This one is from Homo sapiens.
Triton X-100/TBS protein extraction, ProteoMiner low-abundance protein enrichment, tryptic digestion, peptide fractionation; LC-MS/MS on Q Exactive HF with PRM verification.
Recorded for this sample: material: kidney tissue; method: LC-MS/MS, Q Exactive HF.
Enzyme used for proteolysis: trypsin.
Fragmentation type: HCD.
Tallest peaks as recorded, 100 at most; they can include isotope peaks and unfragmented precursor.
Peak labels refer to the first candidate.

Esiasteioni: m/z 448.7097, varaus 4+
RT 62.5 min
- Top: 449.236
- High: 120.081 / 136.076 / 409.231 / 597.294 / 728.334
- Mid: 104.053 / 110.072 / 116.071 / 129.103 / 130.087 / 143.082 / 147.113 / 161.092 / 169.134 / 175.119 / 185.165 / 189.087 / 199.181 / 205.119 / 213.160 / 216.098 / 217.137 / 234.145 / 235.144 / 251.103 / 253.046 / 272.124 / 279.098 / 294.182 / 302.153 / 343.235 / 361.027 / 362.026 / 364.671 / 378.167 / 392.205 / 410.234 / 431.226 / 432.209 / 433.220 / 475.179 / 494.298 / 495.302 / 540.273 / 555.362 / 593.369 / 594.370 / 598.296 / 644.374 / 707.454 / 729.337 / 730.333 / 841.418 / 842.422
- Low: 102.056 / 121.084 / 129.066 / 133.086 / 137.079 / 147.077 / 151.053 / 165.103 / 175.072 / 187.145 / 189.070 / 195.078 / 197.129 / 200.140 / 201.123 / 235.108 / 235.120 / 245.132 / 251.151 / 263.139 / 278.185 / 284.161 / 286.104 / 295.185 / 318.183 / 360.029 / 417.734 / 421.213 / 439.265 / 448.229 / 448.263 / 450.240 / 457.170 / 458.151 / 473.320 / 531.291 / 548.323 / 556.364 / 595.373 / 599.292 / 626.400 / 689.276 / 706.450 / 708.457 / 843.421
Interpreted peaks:
102.056 immonium E
104.053 immonium M
110.072 immonium H
136.076 immonium Y
137.079 immonium Y isotope
147.077 a2+
175.072 b2+
175.119 y1+
205.119 y3++
272.124 int. GVD
286.104 b3-H2O+
302.153 int. IMG
364.671 y6++
378.167 int. VDY
392.205 y3-NH3+
409.231 y3+
410.234 y3+ isotope
421.213 y7++
457.170 b5-H2O+
458.151 b5-NH3+
475.179 b5+
540.273 y4+
597.294 y5+
598.296 y5+ isotope
689.276 b7+
728.334 y6+
729.337 y6+ isotope
841.418 y7+
842.422 y7+ isotope
843.421 y7+ 2nd isotope
Call: SSENGVDYVIMGMPHR
Match confidence: 0.99
PTMs: none | Elemental formula: C75H118N22O25S2 | Precursor error: +0.9 ppm | Matched intensity: 37% | Bonds covered: 9 of 15 | Species: Homo sapiens